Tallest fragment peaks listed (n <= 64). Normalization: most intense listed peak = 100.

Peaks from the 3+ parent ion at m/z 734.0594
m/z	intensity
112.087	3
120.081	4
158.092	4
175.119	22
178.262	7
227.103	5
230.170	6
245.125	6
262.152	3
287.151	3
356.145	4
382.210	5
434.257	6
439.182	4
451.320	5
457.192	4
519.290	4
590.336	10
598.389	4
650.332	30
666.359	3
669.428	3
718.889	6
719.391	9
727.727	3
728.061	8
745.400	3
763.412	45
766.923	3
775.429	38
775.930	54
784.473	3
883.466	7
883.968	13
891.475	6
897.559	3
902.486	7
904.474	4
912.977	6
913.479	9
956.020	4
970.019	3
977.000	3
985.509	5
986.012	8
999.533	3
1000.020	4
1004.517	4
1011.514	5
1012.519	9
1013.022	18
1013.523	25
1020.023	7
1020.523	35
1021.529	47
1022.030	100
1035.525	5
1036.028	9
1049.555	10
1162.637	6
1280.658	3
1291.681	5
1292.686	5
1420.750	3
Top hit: [+304.2071]-ETDLQELFRPFGSISR isolated at M+1
Reliability: probable, 90%
Other possibilities: none
Mods: a TMTpro tag on the N-terminus
Backbone bonds with an ion: 11 of 15
Protein's organism: Mus musculus
Neutral mass: 2199.156 Da (M+1 peak)
Fragment ions:
112.087	imm(R-NH3)
120.081	imm(F)
158.092	y1-NH3
175.119	y1
245.125	y2-NH3
262.152	y2
382.210	y7^2
434.257	b1
519.290	y5
590.336	y10^2
650.332	b3
666.359	y6
718.889	b9^2
719.391	b9^2 13C
727.727	precursor-H2O^3
728.061	precursor-NH3^3
745.400	b4-H2O
763.412	b4
775.429	y13^2
775.930	y13^2 13C
883.466	y15^2
883.968	y15^2 13C
891.475	b5
902.486	y8-NH3
912.977	b13^2
913.479	b13^2 13C
1004.517	b15-NH3^2
1020.523	b6
1021.529	b6 13C
1049.555	y9-NH3
1162.637	y10-NH3
1291.681	y11-NH3
1292.686	y11-NH3 13C

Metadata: Sample origin: Mus musculus. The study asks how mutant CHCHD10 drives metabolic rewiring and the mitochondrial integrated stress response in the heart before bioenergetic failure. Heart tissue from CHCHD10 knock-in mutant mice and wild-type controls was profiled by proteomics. Conditions of this sample: material: heart. Protease used: trypsin. The measurements used Orbitrap Fusion Lumos as the mass spectrometer and HCD for fragmentation.